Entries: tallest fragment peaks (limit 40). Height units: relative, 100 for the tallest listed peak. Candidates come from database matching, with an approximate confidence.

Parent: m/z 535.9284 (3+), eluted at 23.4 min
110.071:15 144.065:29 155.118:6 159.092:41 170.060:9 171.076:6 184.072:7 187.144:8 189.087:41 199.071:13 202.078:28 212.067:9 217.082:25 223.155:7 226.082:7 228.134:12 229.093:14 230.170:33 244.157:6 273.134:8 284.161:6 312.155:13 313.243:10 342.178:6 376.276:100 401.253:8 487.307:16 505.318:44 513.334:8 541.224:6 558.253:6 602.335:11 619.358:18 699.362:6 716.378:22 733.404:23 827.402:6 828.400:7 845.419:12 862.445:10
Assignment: DTLNNWENNEK(+229.16) (prob. 99%)
Elemental formula: C65[13C]4H105N18[15N]O25
Cleavages seen: 7 of 10
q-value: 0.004
Neutral mass: 1604.763 Da
Stretches of unproven order: D1-T2, L3-N5
Interpreted peaks:
159.092  W immonium
189.087  a2
199.071  b2-H2O
217.082  b2
228.134  LN internal
229.093  NN internal
230.170  cleaved tag
244.157  y2-H2O^2+
312.155  b3-H2O
342.178  LNN internal
376.276  y1
487.307  y2-H2O
505.318  y2
541.224  b5-NH3
558.253  b5
602.335  y3-NH3
619.358  y3
716.378  y4-NH3
733.404  y4
845.419  y5-NH3
862.445  y5

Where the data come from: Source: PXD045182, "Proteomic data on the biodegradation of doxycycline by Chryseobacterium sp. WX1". The material is from Chryseobacterium sp. P567. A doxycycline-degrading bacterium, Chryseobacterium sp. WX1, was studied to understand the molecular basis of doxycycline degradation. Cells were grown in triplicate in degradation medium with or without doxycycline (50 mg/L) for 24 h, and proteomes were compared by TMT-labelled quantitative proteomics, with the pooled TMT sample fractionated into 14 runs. Sample conditions: strain: WX1; material: cells; time: 24 h; medium: doxycycline degradation medium. Digestion: trypsin. Setup: Orbitrap Exploris 480, HCD.